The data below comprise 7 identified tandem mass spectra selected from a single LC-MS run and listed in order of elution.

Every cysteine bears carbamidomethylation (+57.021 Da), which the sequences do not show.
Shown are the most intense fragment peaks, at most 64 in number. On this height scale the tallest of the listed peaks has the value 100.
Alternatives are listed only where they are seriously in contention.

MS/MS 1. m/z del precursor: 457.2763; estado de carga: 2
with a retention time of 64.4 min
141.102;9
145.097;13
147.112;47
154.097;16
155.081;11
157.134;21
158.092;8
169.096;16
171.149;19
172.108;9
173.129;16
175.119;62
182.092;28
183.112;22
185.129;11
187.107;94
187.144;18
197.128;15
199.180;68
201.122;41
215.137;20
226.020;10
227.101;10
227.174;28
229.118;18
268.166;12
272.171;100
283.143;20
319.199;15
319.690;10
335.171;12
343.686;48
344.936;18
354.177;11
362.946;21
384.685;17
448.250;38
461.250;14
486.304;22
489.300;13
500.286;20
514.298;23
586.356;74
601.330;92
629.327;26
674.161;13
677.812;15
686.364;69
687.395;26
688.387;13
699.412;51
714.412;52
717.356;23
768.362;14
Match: LTNVLTPR
ID confidence: highly likely
Peak assignments: 158.09 y1-NH3, 175.12 y1, 187.14 a2, 197.13 b2-H2O, 215.14 b2, 272.17 y2, 486.30 y4, 699.41 y6

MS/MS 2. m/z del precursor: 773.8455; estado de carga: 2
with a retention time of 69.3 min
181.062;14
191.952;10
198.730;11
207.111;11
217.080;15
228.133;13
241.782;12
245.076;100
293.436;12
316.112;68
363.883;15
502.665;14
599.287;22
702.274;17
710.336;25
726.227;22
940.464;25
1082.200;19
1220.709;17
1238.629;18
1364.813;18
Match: DEAYQNQVYM(+15.99)AAK
ID confidence: highly likely
Peak assignments: 217.08 a2, 228.13 internal-QV, 245.08 b2, 316.11 b3, 599.29 y5, 940.46 y8

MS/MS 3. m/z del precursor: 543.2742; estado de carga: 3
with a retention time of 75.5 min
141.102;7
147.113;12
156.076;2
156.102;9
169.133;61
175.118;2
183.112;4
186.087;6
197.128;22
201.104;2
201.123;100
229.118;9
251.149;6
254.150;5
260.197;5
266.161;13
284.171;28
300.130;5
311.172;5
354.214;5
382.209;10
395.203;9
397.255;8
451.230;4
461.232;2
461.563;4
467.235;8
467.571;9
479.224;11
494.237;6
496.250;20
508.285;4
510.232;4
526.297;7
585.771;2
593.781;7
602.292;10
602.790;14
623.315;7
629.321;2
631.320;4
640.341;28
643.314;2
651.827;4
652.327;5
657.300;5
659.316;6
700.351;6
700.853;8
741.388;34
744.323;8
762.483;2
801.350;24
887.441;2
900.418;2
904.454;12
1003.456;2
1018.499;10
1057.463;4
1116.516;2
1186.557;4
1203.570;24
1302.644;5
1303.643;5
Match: DIPVGGANYTNEIHK
ID confidence: almost certain
Peak assignments: 147.11 y1, 169.13 internal-PV-CO, 186.09 internal-AN, 197.13 internal-PV, 201.12 a2, 229.12 b2, 251.15 internal-IH, 254.15 internal-PVG, 266.16 y2-H2O, 284.17 y2, 300.13 internal-GGAN, 311.17 internal-PVGG, 382.21 internal-PVGGA, 397.26 y3, 467.24 y13^3+, 467.57 y13^3+ iso1, 494.24 internal-NEIH, 496.25 internal-PVGGAN, 508.29 y4-H2O, 526.30 y4, 593.78 y11-NH3^2+, 602.29 y11^2+, 602.79 y11^2+ iso1, 623.32 y5-NH3, 640.34 y5, 643.31 y12-NH3^2+, 651.83 y12^2+, 652.33 y12^2+ iso1, 700.35 y13^2+, 700.85 y13^2+ iso1, 741.39 y6, 904.45 y7, 1018.50 y8, 1186.56 y11-NH3, 1203.57 y11, 1302.64 y12, 1303.64 y12 iso1

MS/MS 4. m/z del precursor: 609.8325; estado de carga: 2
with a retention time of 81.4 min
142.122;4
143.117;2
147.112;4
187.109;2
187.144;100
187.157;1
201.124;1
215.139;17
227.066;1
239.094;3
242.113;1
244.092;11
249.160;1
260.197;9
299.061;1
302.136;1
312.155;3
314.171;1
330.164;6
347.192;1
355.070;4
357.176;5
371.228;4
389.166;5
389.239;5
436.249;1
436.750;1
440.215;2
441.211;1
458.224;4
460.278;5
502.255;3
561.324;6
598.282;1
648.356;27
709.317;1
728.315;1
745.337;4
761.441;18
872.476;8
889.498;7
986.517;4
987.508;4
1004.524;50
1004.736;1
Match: TIDQLSTAELK
ID confidence: almost certain
Peak assignments: 147.11 y1, 187.14 a2, 201.12 internal-LS, 215.14 b2, 244.09 internal-DQ, 260.20 y2, 302.14 internal-TAE, 312.16 b3-H2O, 314.17 internal-AEL, 330.16 b3, 357.18 internal-IDQ, 371.23 y3-H2O, 389.17 internal-STAE, 389.24 y3, 436.25 y8-H2O^2+, 436.75 y8-H2O^2+ iso1, 440.22 b4-H2O, 458.22 b4, 460.28 y4, 561.32 y5, 648.36 y6, 761.44 y7, 872.48 y8-NH3, 889.50 y8, 986.52 y9-H2O, 987.51 y9-NH3, 1004.52 y9

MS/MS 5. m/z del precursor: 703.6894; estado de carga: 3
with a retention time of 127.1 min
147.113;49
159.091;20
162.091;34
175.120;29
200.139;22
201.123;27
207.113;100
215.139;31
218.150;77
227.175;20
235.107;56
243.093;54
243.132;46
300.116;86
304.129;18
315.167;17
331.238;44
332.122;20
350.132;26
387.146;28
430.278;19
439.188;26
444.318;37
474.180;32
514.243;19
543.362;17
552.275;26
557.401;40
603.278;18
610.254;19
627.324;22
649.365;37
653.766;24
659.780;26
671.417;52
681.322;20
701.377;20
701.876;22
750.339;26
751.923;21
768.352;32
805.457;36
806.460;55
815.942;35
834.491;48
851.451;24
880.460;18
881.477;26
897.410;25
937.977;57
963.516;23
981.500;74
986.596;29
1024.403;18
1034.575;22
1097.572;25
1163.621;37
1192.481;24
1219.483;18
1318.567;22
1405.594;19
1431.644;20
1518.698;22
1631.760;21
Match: FSDEEMREVTDNVLLIAK
ID confidence: almost certain
Peak assignments: 147.11 y1, 200.14 y2-H2O, 201.12 y2-NH3, 207.11 a2, 218.15 y2, 235.11 b2, 331.24 y3, 332.12 b3-H2O, 350.13 b3, 444.32 y4, 557.40 y5, 815.94 y14^2+, 880.46 y15^2+, 937.98 y16^2+, 981.50 y17^2+, 986.60 y9, 1024.40 b8
Likely co-fragmented peptide: VSQLYLTVNQEYGALVVGR (3+, m/z 703.72): 175.12 y1, 315.17 b3, 430.28 y4, 543.36 y5, 671.42 y7

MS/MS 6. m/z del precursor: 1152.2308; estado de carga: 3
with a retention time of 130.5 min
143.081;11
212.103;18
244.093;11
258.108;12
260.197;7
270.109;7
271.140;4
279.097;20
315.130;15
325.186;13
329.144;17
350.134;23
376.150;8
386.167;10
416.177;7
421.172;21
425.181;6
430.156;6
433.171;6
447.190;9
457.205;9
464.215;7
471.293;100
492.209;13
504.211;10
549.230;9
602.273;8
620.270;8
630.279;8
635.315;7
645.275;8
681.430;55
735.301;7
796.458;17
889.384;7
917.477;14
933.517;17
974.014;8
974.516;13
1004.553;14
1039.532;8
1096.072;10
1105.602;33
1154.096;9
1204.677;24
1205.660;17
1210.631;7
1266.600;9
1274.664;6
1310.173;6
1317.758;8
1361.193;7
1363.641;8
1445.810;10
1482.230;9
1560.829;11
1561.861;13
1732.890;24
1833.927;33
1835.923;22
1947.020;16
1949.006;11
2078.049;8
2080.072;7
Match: AAYDAGADTAELDLMITGDDQIVTAHDPIPNIK
ID confidence: almost certain
Peak assignments: 143.08 b2, 212.10 internal-PN, 244.09 internal-DQ, 260.20 y2, 279.10 internal-YD, 315.13 internal-DAGA, 325.19 internal-IPN, 350.13 internal-AYD, 421.17 b4, 425.18 internal-TAHD, 464.22 a5, 471.29 y4, 492.21 b5, 549.23 b6, 620.27 b7, 681.43 y6, 735.30 b8, 796.46 y7, 917.48 y17^2+, 933.52 y8, 974.01 y18^2+, 974.52 y18^2+ iso1, 1004.55 y9, 1039.53 y19^2+, 1096.07 y20^2+, 1105.60 y10, 1204.68 y11, 1274.66 y23^2+, 1310.17 y24^2+, 1317.76 y12, 1445.81 y13, 1482.23 y28^2+, 1560.83 y14, 1732.89 y16, 1833.93 y17, 1947.02 y18, 2078.05 y19

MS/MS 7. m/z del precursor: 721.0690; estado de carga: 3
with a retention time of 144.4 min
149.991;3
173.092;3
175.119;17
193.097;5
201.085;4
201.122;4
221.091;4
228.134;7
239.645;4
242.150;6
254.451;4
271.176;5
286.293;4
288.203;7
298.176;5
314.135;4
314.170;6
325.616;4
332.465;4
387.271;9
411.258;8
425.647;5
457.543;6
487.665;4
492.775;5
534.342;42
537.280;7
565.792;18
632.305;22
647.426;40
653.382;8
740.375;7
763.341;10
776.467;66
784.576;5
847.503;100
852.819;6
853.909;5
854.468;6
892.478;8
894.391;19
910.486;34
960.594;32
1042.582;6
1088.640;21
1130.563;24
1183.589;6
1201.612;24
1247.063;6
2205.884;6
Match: IPSLIEAEGYGALAEIFVLR
ID confidence: almost certain
Peak assignments: 173.09 internal-EA-CO, 175.12 y1, 193.10 internal-GY-CO, 201.09 internal-EA, 201.12 internal-SL, 221.09 internal-GY, 242.15 internal-GAL, 271.18 y2-NH3, 288.20 y2, 298.18 b3, 314.17 internal-IEA, 387.27 y3, 411.26 b4, 534.34 y4, 647.43 y5, 653.38 b6, 776.47 y6, 847.50 y7, 892.48 b9-H2O, 910.49 b9, 960.59 y8, 1088.64 y10, 1130.56 b11, 1183.59 b12-H2O, 1201.61 b12

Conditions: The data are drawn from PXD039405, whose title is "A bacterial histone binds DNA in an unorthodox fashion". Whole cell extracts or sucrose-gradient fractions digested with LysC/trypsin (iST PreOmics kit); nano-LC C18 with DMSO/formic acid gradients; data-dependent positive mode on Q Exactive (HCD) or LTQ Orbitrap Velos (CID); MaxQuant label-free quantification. Conditions of this sample: organism: Bdellovibrio bacteriovorus; material: cells; extract: whole cell extract; method: Q Exactive, HCD, 120 min gradient. Protease used: trypsin. The technique used to fragment the peptides was HCD.